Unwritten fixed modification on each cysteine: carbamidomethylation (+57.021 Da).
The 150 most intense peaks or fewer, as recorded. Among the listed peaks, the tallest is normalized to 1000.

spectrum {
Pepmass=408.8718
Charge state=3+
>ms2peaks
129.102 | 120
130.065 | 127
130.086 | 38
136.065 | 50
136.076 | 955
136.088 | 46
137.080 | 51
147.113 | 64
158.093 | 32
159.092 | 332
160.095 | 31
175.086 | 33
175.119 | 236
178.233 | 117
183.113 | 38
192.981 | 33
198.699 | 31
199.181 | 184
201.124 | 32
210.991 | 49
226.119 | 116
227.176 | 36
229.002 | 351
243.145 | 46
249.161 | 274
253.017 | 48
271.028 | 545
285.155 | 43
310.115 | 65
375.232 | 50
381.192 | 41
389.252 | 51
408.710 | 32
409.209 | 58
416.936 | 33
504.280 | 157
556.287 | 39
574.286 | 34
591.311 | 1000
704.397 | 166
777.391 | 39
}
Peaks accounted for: 129.102 (y1-18), 130.086 (y1-17), 136.076 (immonium Y), 137.080 (immonium Y M+1), 147.113 (y1), 159.092 (immonium W), 160.095 (immonium W M+1), 243.145 (internal NK), 249.161 (a2), 285.155 (internal LGN), 389.252 (y3), 504.280 (y4), 574.286 (y5-17), 591.311 (y5), 777.391 (y6)
Match: YLGNWSDNKK
Reliability: high
Other contenders: none found
Chemical formula: C55H81N15O17
Theoretical neutral mass: 1223.5935 Da
Share of listed intensity explained: 56%
Backbone bonds with an ion: 5 of 9
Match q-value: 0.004
Neutral mass: 1223.594 Da
Residues whose order the peaks leave open: Y1-N4, N8-K9

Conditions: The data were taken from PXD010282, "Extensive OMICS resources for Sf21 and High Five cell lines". The study's record names Spodoptera frugiperda and Trichoplusia ni. Sample conditions: strain: High Five; material: cells; extract: tryptic peptides, high pH reversed-phase prefractionated; method: MaxQuant Andromeda peak list, HCD FTMS. The protease here was trypsin. These are deconvoluted peaks, so an ion of higher charge, the precursor included, can appear at its 1+ m/z.